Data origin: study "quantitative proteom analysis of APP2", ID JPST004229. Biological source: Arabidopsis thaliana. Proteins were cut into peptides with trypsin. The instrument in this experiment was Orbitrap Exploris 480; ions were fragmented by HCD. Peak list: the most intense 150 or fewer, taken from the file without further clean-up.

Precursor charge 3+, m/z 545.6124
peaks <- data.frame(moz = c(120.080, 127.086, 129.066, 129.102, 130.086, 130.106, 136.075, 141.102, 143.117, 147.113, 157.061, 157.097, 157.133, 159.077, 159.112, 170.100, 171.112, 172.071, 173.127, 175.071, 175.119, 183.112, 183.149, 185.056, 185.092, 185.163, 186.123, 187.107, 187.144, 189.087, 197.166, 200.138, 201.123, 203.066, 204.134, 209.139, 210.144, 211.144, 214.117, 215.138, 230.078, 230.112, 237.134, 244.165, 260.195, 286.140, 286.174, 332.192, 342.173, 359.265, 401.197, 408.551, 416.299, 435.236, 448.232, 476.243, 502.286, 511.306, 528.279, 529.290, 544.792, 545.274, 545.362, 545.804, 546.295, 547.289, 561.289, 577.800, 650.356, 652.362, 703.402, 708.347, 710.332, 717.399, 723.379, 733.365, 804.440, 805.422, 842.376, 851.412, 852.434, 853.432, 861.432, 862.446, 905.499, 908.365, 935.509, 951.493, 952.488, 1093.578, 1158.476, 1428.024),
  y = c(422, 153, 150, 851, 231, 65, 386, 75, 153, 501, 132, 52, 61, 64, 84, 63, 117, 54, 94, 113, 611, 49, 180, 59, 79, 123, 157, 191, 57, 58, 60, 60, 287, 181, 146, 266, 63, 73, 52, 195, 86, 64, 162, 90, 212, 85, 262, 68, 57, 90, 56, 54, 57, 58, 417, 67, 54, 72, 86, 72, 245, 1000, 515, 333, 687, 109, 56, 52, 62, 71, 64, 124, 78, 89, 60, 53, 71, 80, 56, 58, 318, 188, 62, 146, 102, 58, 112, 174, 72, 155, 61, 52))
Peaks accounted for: 175.119 is y1+; 416.299 is y3+; 703.402 is y6+; 804.440 is y7+; 905.499 is y8+; 1093.578 is y10+; 547.289 is y10++; 652.362 is y12++; 203.066 is b2+; 200.138 is y3-NH3++; 185.056 is b2-H2O+; 175.071 is a2+
Peptide: SDEPITSTTTADKLR
Estimated probability: 90%
Modifications: none
Chemical formula: C67H115N19O28
Calculated monoisotopic mass: 1633.8159 Da
Share of listed intensity explained: 12%
Bonds covered: 8 of 14
Residues whose order the peaks leave open: S1-D2, P4-I5, T6-S7, T10-D12, K13-L14